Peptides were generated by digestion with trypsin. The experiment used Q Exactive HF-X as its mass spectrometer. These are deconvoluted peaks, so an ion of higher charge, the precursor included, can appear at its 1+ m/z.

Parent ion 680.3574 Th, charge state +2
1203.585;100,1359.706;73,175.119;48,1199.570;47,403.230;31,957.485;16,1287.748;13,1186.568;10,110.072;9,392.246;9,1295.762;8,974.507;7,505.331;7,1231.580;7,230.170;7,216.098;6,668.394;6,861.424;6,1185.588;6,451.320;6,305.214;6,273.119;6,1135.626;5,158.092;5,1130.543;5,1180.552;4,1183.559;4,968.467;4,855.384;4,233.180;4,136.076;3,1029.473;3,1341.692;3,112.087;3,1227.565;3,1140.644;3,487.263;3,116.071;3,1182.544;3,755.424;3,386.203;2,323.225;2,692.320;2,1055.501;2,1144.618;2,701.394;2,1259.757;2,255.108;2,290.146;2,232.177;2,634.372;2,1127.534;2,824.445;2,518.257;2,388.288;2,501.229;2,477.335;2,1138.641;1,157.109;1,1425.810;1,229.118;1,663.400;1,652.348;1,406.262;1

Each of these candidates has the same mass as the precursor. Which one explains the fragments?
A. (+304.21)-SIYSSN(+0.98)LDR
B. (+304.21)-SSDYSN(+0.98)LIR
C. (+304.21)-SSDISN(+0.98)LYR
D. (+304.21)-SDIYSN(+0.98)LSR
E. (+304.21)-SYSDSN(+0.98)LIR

Answer A: (+304.21)-SIYSSN(+0.98)LDR.

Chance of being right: 0.99
Identified fragments:
| m/z | ion |
|---|---|
| 1359.706 | precursor |
| 175.119 | y1 |
| 403.230 | y3 |
| 957.485 | b6 |
| 392.246 | b1 |
| 505.331 | b2 |
| 668.394 | b3 |
| 1185.588 | b8 |
| 305.214 | whole tag |
| 273.119 | y2-NH3 |
| 158.092 | y1-NH3 |
| 968.467 | y8 |
| 855.384 | y7 |
| 136.076 | immonium Y |
| 112.087 | immonium R-NH3 |
| 755.424 | b4 |
| 386.203 | y3-NH3 |
| 692.320 | y6 |
| 290.146 | y2 |
| 824.445 | b5-H2O |
| 518.257 | y4 |
| 501.229 | y4-NH3 |
| 477.335 | a2 |
| 157.109 | y1-H2O |